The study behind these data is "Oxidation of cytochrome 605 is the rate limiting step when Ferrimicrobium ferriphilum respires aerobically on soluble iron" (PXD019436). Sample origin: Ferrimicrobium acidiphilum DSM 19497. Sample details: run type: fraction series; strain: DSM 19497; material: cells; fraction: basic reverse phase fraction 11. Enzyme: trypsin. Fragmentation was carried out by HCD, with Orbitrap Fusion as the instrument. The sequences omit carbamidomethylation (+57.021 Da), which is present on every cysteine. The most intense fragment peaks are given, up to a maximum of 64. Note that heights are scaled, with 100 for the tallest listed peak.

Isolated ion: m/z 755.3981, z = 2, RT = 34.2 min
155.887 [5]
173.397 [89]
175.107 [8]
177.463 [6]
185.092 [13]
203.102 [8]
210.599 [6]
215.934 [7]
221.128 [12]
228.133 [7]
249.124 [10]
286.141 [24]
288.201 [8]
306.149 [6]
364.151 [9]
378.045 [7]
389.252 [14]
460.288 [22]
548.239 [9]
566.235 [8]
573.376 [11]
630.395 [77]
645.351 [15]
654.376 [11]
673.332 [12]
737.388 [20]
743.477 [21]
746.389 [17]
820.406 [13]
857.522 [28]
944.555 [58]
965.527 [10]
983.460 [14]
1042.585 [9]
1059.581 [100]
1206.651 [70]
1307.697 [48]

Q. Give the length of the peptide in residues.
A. Residues: 14.

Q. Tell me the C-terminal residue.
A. Residue: arginine (R).

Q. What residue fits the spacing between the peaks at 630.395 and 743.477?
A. Taking the difference yields 113.082, in agreement with leucine or isoleucine (L/I), residue mass 113.084.

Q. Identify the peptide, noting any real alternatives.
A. TTTFDSNLGLATLR (99%)

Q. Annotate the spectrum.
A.
175.11	a2
185.09	b2-H2O
203.10	b2
221.13	internal TF-CO
228.13	internal NL
249.12	internal TF
286.14	b3-H2O
288.20	y2
364.15	internal TFD
389.25	y3
460.29	y4
548.24	b5-H2O
573.38	y5
630.40	y6
645.35	y12-H2O^2+
743.48	y7
746.39	prec-H2O^2+
857.52	y8
944.56	y9
1059.58	y10
1206.65	y11
1307.70	y12

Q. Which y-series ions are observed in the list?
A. y2, y3, y4, y5, y6, y7, y8, y9, y10, y11 and y12.

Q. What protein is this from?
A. Amidohydrolase (FEAC_09210, A0A0D8FWB9), residues 56 to 69.

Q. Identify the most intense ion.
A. m/z 1059.581, ion y10, the last 10 residues (DSNLGLATLR), charge 1+.

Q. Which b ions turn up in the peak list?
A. b2.